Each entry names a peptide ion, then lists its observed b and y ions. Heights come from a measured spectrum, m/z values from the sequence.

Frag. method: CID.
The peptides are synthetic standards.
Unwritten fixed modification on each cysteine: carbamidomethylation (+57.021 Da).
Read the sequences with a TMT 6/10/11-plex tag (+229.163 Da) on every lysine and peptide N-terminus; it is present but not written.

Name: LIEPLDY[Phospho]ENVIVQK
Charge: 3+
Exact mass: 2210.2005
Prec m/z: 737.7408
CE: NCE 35
m/z (Th) | relative abundance | label
----- | ----- | -----
1495.728 | 4 | b10
1396.660 | 2 | b9
1282.617 | 4 | b8
1153.574 | 4 | b7
1058.641 | 1 | y7
934.984 | 2 | y13^2
929.598 | 12 | y6
910.545 | 10 | b6
878.442 | 6 | y12^2
815.555 | 5 | y5
813.921 | 5 | y11^2
795.518 | 11 | b5
765.394 | 2 | y10^2
716.487 | 100 | y4
708.852 | 7 | y9^2
682.434 | 12 | b4
651.339 | 5 | y8^2
603.403 | 53 | y3
585.381 | 15 | b3
504.334 | 44 | y2
465.303 | 1 | y6^2
456.338 | 9 | b2
408.281 | 1 | y5^2
376.276 | 67 | y1
358.747 | 6 | y4^2
343.254 | 6 | b1
302.205 | 1 | y3^2

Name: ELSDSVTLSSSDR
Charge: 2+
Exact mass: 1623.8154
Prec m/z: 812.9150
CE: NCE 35
m/z (Th) | relative abundance | label
----- | ----- | -----
1450.711 | 43 | b12
1266.617 | 32 | y12
1248.652 | 4 | b10
1161.620 | 12 | b9
1153.533 | 30 | y11
1074.588 | 12 | b8
1066.501 | 12 | y10
961.504 | 13 | b7
951.474 | 100 | y9
864.442 | 6 | y8
860.456 | 16 | b6
765.374 | 14 | y7
761.388 | 13 | b5
674.356 | 100 | b4
664.326 | 5 | y6
577.270 | 2 | y11^2
559.329 | 9 | b3
551.242 | 8 | y5
472.297 | 18 | b2
464.210 | 4 | y4
377.178 | 3 | y3
359.213 | 24 | b1

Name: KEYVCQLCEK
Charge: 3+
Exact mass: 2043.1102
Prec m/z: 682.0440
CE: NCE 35
m/z (Th) | relative abundance | label
----- | ----- | -----
1457.697 | 2 | y9
1379.776 | 3 | b7
1328.654 | 3 | y8
1266.692 | 4 | b6
1165.591 | 3 | y7
1138.633 | 3 | b5
1066.522 | 14 | y6
978.602 | 12 | b4
906.492 | 10 | y5
879.534 | 7 | b3
834.928 | 19 | b9^2
778.433 | 33 | y4
770.407 | 16 | b8^2
716.471 | 4 | b2
690.391 | 17 | b7^2
665.349 | 63 | y3
664.831 | 3 | y8^2
633.849 | 100 | b6^2
587.428 | 4 | b1
569.820 | 37 | b5^2
533.765 | 2 | y6^2
505.318 | 20 | y2
489.805 | 20 | b4^2
440.271 | 32 | b3^2
376.276 | 20 | y1
358.739 | 27 | b2^2
333.178 | 2 | y3^2
294.218 | 2 | b1^2

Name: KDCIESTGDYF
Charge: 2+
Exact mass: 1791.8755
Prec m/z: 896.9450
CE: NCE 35
m/z (Th) | relative abundance | label
----- | ----- | -----
1464.740 | 1 | b9
1191.644 | 2 | b6
1104.612 | 4 | b5
1091.435 | 1 | y9
975.570 | 2 | b4
814.406 | 13 | b10^2
732.874 | 100 | b9^2
702.455 | 10 | b2
689.278 | 1 | y6
646.850 | 4 | b7^2
596.326 | 4 | b6^2
587.428 | 4 | b1

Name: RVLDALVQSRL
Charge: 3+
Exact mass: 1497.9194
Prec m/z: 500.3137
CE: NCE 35
m/z (Th) | relative abundance | label
----- | ----- | -----
897.572 | 3 | b6
786.483 | 28 | y7
715.446 | 4 | y6
606.369 | 3 | b9^2
602.362 | 10 | y5
562.853 | 10 | b8^2
485.340 | 4 | b2
449.290 | 15 | b6^2
393.745 | 1 | y7^2
392.748 | 6 | b5^2
375.235 | 3 | y3
357.229 | 100 | b4^2
299.716 | 3 | b3^2
243.174 | 1 | b2^2
193.639 | 1 | b1^2

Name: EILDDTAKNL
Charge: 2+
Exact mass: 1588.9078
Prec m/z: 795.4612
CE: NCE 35
m/z (Th) | relative abundance | label
----- | ----- | -----
1231.710 | 22 | y9
1118.625 | 31 | y8
1005.541 | 30 | y7
987.520 | 13 | b7
916.482 | 7 | b6
890.514 | 69 | y6
815.435 | 72 | b5
775.488 | 75 | y5
729.914 | 100 | b9^2
700.408 | 81 | b4
674.440 | 18 | y4
672.892 | 61 | b8^2
603.403 | 17 | y3
585.381 | 22 | b3
472.297 | 29 | b2
445.761 | 2 | y6^2
359.213 | 33 | b1